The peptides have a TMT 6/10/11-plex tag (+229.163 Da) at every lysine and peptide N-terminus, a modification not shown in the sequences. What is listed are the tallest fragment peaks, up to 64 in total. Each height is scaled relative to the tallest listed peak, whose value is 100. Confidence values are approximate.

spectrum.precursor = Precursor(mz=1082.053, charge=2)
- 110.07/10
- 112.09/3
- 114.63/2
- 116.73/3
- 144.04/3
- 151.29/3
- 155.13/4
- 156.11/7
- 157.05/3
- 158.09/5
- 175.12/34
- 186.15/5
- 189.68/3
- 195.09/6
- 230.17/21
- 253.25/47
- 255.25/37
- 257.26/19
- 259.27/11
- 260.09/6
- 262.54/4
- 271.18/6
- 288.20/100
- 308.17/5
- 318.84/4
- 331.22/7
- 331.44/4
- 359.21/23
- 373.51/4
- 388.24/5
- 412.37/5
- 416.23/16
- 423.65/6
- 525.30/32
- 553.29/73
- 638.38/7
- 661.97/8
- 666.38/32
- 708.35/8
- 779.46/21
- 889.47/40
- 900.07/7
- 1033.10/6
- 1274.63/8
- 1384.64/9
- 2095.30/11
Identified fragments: 175.12 = y1 +R, 288.20 = y2 +I, 889.47 = y9, 1384.64 = y13, 359.21 = b1 +E, 416.23 = b2 +G, 553.29 = b3 +H, 666.38 = b4 +L, 779.46 = b5 +L, 1274.63 = b9, 158.09 = y1-NH3, 271.18 = y2-NH3, 331.22 = a1, 388.24 = a2, 525.30 = a3, 638.38 = a4, 195.09 = GH internal, 260.09 = SGD internal, 308.17 = GHL internal, 110.07 = imm(H), 112.09 = imm(R-NH3), 230.17 = cleaved tag
Best hit: EGHLLHNEDGTAISGDIR (confidence 0.90)
Modified residues: only the fixed ones
Elemental formula: C88[13C]4H148N27[15N]O32
Calculated monoisotopic mass: 2162.0919 Da
Explained intensity: 69%
Backbone bonds with an ion: 8 of 17
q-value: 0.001
Measured neutral mass: 2162.091 Da

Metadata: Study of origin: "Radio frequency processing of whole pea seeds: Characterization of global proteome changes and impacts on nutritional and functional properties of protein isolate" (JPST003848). The sample was sourced from Lathyrus oleraceus subsp. oleraceus. The sample: material: seed protein isolate. Digested with trypsin. The data come from Q Exactive.